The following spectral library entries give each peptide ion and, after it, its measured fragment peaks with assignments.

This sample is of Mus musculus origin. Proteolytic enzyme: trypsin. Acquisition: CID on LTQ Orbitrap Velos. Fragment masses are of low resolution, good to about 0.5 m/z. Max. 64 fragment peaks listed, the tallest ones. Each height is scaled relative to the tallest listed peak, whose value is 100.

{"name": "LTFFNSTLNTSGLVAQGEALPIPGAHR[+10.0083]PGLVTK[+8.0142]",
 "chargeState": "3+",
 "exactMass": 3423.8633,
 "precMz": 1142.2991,
 "ions": {"575.9": [27, "y(11)++"],"622.6": [5, "y(6)"],"680.7": 17,"681.6": 10,"737.5": [5, "y(14)++"],"788.6": [6, "y(7)"],"866.3": 7,"907.7": 6,"921.9": 6,"925.9": 8,"930.3": [8, "y(18)++"],"965.9": [14, "y(19)++"],"966.8": 10,"996.7": [8, "y(9)"],"1004.5": 5,"1014.7": 11,"1015.6": 10,"1059.4": 5,"1065.6": 5,"1071.2": [9, "y(31)+++"],"1081.7": [5, "b(21)++"],"1096.7": 7,"1100.4": [24, "y(22)++"],"1101.7": 5,"1105.4": 5,"1107.5": 14,"1108.7": 5,"1150.8": [25, "y(11)"],"1151.9": [11, "y(11) isotope"],"1194.4": [29, "y(24)++"],"1195.4": 11,"1216.0": 5,"1243.1": 13,"1251.4": [100, "y(25)++"],"1252.4": 22,"1299.1": 15,"1300.1": 7,"1308.0": [58, "y(26)++"],"1308.8": 22,"1340.7": 7,"1343.1": 7,"1349.7": 6,"1358.6": [55, "y(27)++"],"1359.5": 14,"1360.9": [39, "y(13)"],"1361.8": [16, "y(13) isotope"],"1363.2": 6,"1375.2": 9,"1375.9": 10,"1392.9": [7, "y(28)-H2O++"],"1393.9": 11,"1402.1": [72, "y(28)++ or b(27)++"],"1402.8": 31,"1450.2": 22,"1451.0": 9,"1458.7": [30, "y(29)++"],"1459.5": 55,"1495.9": [5, "b(14)"],"1523.6": [10, "y(30)-H2O++"],"1524.4": 10,"1532.6": [30, "y(30)++"],"1533.3": 9,"1586.3": 5,"1606.2": [7, "y(31)++"]}}
Assignment confidence: 0.99